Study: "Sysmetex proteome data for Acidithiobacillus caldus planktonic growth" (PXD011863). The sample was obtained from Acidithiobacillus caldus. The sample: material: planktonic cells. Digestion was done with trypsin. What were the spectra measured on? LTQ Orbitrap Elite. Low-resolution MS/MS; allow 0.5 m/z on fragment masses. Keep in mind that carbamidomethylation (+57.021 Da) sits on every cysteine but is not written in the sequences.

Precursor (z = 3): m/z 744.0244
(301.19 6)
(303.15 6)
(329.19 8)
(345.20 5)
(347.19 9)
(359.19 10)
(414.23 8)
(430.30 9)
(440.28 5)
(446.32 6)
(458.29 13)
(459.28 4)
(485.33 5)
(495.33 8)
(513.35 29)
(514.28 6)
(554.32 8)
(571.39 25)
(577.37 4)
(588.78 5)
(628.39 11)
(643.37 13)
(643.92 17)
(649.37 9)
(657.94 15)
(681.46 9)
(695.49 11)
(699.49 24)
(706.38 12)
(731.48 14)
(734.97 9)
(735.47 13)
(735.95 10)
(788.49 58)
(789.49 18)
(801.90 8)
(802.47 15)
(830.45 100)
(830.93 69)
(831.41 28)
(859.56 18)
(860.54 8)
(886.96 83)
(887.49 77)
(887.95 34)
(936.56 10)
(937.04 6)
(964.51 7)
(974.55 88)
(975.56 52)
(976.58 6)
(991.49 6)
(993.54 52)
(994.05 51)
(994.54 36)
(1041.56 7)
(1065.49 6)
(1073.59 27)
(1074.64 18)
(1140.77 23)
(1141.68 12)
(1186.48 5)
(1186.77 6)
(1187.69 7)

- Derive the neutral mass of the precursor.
  Using (m/z − 1.00728) × 3, the mass is 2229.051 Da.

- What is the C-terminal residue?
  Arginine (R)

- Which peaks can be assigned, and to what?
  * 303.15 = y(2)
* 706.38 = y(5)
* 991.49 = y(8)
* 588.78 = y(10)++
* 801.90 = y(14)++
* 830.45 = y(15)++
* 886.96 = y(16)++
* 936.56 = y(17)++
* 993.54 = y(18)++
* 359.19 = b(3)
* 458.29 = b(4)
* 571.39 = b(5)
* 628.39 = b(6)
* 964.51 = b(18)++
* 735.47 = y(13)-H2O++
* 440.28 = b(4)-H2O
* 430.30 = a(4)
* 554.32 = b(5)-NH3 or y(15)+++
* 459.28 = b(4) isotope

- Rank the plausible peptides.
  IMNVLGDPVDGKGEVQCDQR
Conf.: secure, 99%

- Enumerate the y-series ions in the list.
  y2, y5, y8, y10, y14, y15, y16, y17 and y18.

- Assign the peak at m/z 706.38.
  The ion at m/z 706.38 is y(5), corresponding to the last 5 residues (QCDQR), charge 1+.